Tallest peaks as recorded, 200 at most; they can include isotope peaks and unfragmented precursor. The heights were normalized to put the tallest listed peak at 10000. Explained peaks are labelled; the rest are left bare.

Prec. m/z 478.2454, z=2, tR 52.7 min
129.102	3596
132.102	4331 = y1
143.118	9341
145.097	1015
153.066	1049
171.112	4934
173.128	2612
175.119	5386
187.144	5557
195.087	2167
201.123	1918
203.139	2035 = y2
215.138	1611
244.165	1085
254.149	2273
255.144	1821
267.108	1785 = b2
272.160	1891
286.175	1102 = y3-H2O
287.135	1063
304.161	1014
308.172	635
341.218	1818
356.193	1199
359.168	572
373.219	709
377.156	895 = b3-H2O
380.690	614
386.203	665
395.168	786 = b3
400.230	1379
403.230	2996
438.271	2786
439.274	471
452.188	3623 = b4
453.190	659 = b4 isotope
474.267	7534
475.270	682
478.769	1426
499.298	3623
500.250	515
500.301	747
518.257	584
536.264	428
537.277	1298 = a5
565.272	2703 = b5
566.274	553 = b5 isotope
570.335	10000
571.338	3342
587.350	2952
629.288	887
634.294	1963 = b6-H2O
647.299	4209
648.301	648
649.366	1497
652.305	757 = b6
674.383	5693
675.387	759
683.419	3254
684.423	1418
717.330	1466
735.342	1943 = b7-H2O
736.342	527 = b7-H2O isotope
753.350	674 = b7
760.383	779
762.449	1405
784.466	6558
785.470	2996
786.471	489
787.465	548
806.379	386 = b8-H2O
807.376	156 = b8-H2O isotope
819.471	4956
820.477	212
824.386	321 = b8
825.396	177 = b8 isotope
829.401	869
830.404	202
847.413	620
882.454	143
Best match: HEQGLSTAL
Assignment confidence: high
Mods: none
Theoretical neutral mass: 954.4771 Da
Precursor mass error: -0.8 ppm
Backbone bonds with an ion: 7 of 8

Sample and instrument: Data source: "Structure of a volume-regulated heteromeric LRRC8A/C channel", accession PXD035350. The study covers Homo sapiens and Mus musculus. Peptides were produced with trypsin as the protease. Mass spectrometer used: Orbitrap Exploris 480.